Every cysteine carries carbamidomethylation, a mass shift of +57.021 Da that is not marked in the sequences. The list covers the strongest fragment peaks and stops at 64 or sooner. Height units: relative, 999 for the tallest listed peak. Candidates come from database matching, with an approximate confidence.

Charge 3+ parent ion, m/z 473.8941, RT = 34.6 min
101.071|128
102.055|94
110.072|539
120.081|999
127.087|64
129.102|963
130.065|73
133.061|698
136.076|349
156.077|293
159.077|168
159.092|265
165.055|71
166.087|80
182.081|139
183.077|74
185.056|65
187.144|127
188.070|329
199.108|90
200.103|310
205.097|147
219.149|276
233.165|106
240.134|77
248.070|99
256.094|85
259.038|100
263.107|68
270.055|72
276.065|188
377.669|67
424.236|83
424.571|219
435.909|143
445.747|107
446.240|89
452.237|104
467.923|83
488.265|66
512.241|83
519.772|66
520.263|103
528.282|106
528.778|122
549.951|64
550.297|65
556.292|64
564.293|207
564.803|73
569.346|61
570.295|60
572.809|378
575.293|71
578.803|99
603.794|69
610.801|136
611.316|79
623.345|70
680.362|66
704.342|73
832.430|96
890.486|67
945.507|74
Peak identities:
101.07: imm. Q
102.06: imm. E
159.09: imm. W
205.10: y1
248.07: a2
276.07: b2
528.28: y8-H2O++
528.78: y8-NH3++
564.29: y9-NH3++
572.81: y9++
575.29: y4
704.34: y5
832.43: y6
945.51: y7
Putative IDs:
- DCAQLKEKNQW [high]
Formula: C60H94N18O20S; Mass error: -0.5 ppm; Stretches of unproven order: D1-C2, A3-Q4, K8-Q10

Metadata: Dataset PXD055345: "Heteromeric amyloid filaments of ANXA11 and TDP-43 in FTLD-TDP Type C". The sample was prepared from Homo sapiens. Recorded for this sample: material: prefrontal cortex, sarkosyl-insoluble filament extract; clinical group: FTLD-TDP type C; extract: sarkosyl-insoluble, chymotrypsin digest; fraction: 4. Protein cleavage by chymotrypsin. Peptides were fragmented with HCD and the spectra were recorded on Q Exactive Plus.